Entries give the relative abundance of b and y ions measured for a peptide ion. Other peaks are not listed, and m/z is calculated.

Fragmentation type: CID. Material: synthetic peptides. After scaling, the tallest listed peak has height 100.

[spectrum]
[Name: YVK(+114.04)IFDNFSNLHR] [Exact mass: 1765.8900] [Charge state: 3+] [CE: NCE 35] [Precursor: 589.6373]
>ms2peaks
175.119: 5 y1
213.135: 2 y3^2
253.142: 1 b3^2
263.139: 11 b2
270.156: 1 y4^2
312.178: 10 y2
313.672: 5 y5^2
387.206: 7 y6^2
425.262: 8 y3
440.732: 2 b6^2
444.228: 21 y7^2
497.753: 4 b7^2
501.741: 22 y8^2
505.277: 21 b3
539.305: 16 y4
571.287: 43 b8^2
575.275: 31 y9^2
614.803: 5 b9^2
618.361: 9 b4
626.337: 31 y5
631.817: 51 y10^2
671.825: 2 b10^2
728.367: 3 b11^2
752.886: 100 y11^2
765.429: 4 b5
773.405: 7 y6
796.896: 5 b12^2
802.421: 10 y12^2
880.456: 10 b6
887.448: 4 y7
994.499: 4 b7
1002.475: 3 y8
1149.544: 3 y9

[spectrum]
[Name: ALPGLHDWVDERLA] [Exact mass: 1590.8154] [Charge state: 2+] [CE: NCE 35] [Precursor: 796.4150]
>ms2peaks
488.283: 3 y4
570.775: 3 y9^2
589.346: 1 b6
603.310: 1 y5
695.349: 4 b12^2
702.378: 2 y6
704.373: 100 b7
760.896: 2 y13^2
888.457: 5 y7
1003.484: 5 y8
1104.547: 2 b10
1140.543: 6 y9
1407.702: 1 y12

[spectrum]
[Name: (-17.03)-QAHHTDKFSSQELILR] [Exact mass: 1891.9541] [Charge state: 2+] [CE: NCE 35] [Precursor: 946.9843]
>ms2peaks
288.203: 5 y2
320.135: 13 b3
401.287: 13 y3
457.194: 24 b4
473.272: 2 y8^2
514.371: 36 y4
518.236: 2 b9^2
546.806: 2 y9^2
558.242: 21 b5
610.854: 8 y10^2
625.781: 7 b11^2
643.414: 13 y5
668.367: 3 y11^2
673.269: 63 b6
690.302: 6 b12^2
718.891: 5 y12^2
746.844: 6 b13^2
771.472: 9 y6
787.420: 58 y13^2
801.364: 36 b7
803.386: 7 b14^2
855.950: 33 y14^2
858.504: 29 y7
859.928: 9 b15^2
891.468: 4 y15^2
1035.464: 6 b9
1092.605: 81 y9
1122.496: 3 b10
1220.700: 100 y10
1250.555: 6 b11
1335.727: 51 y11
1379.597: 13 b12
1436.774: 67 y12
1492.682: 10 b13
1573.833: 15 y13
1605.766: 7 b14
1718.850: 12 b15

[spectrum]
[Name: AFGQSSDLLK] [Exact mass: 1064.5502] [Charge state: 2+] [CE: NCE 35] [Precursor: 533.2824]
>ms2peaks
219.113: 29 b2
260.197: 4 y2
276.134: 5 b3
373.281: 4 y3
395.719: 2 y7^2
404.193: 11 b4
424.230: 6 y8^2
488.308: 5 y4
491.225: 5 b5
497.764: 24 y9^2
575.340: 11 y5
578.257: 1 b6
662.372: 45 y6
693.284: 3 b7
790.430: 8 y7
806.368: 3 b8
847.452: 100 y8
919.452: 8 b9

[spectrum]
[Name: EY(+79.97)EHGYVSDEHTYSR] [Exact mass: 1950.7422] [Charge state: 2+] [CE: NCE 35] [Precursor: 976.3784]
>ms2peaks
425.214: 2 y3
502.122: 1 b3
526.262: 5 y4
639.181: 3 b4
663.321: 9 y5
696.203: 2 b5
713.751: 3 b11^2
725.821: 10 y12^2
764.275: 1 b12^2
790.342: 4 y13^2
792.363: 21 y6
859.266: 6 b6
889.323: 1 b14^2
907.390: 5 y7
911.857: 18 y14^2
958.334: 100 b7
994.422: 16 y8
1093.491: 15 y9
1160.393: 6 b9
1256.554: 5 y10
1289.436: 2 b10
1313.576: 12 y11
1426.495: 2 b11
1450.635: 2 y12

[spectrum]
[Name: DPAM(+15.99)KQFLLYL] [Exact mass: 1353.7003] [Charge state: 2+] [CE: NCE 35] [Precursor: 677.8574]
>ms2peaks
213.087: 4 b2
280.131: 3 b5^2
284.124: 4 b3
295.165: 24 y2
344.160: 3 b6^2
408.249: 5 y3
417.694: 5 b7^2
431.159: 13 b4
474.236: 19 b8^2
521.333: 8 y4
530.778: 27 b9^2
536.299: 9 y8^2
559.254: 5 b5
571.818: 10 y9^2
612.310: 100 b10^2
620.344: 16 y10^2
668.402: 61 y5
687.313: 3 b6
796.460: 3 y6
834.381: 8 b7
924.555: 6 y7
947.466: 19 b8
1060.550: 54 b9
1071.591: 4 y8
1223.613: 3 b10

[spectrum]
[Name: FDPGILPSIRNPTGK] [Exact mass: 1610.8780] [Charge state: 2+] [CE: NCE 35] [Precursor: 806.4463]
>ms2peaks
485.277: 2 y9^2
530.261: 3 b5
541.819: 2 y10^2
643.345: 6 b6
675.399: 100 y13^2
969.548: 19 y9
1082.632: 7 y10

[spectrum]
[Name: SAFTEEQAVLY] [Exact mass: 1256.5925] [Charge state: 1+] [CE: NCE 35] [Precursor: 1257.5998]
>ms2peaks
536.235: 1 b5
593.329: 2 y5
665.278: 3 b6
722.372: 1 y6
793.336: 6 b7
864.373: 28 b8
963.442: 92 b9
1076.526: 100 b10

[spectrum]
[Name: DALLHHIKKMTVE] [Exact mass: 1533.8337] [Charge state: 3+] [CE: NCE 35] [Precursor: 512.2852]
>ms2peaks
148.060: 3 y1
187.071: 10 b2
247.129: 2 y2
300.155: 10 b3
368.207: 2 y6^2
400.724: 1 b7^2
413.239: 4 b4
424.749: 5 y7^2
464.772: 1 b8^2
479.217: 2 y4
493.279: 18 y8^2
550.298: 3 b5
561.808: 33 y9^2
594.340: 2 b10^2
607.312: 3 y5
618.350: 48 y10^2
644.863: 5 b11^2
674.892: 100 y11^2
687.357: 4 b6
694.398: 43 b12^2
710.411: 2 y12^2
735.407: 4 y6
800.441: 2 b7
848.491: 2 y7
985.550: 3 y8

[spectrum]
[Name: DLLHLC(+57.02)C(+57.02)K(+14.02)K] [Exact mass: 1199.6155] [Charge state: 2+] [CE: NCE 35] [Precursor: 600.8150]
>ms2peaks
229.118: 10 b2
289.223: 2 y2
305.146: 2 y4^2
342.202: 5 b3
361.688: 1 y5^2
376.692: 1 b6^2
430.217: 67 y6^2
449.254: 8 y3
456.707: 2 b7^2
479.261: 35 b4
486.760: 100 y7^2
527.762: 10 b8^2
543.302: 99 y8^2
592.345: 97 b5
609.285: 28 y4
722.369: 60 y5
752.376: 9 b6
859.428: 44 y6
912.407: 13 b7
972.512: 8 y7
1054.517: 10 b8

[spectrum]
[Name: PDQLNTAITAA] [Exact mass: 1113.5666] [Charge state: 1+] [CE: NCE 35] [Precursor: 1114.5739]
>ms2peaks
341.146: 6 b3
454.230: 9 b4
568.273: 24 b5
669.320: 10 b6
740.357: 38 b7
774.436: 3 y8
853.441: 99 b8
902.494: 4 y9
954.489: 60 b9
1017.521: 1 y10
1025.526: 100 b10

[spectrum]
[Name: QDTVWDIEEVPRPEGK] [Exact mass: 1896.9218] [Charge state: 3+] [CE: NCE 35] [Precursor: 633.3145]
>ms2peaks
204.134: 3 y2
244.093: 1 b2
342.195: 4 y6^2
391.730: 6 y7^2
430.230: 1 y4
444.209: 1 b4
456.251: 3 y8^2
520.772: 6 y9^2
577.314: 12 y10^2
586.331: 1 y5
683.383: 18 y6
727.867: 100 y12^2
777.402: 8 y13^2
782.452: 4 y7
783.383: 3 b13^2
827.925: 19 y14^2
847.905: 2 b14^2
876.415: 3 b15^2
885.439: 3 y15^2
911.495: 3 y8
1040.537: 2 y9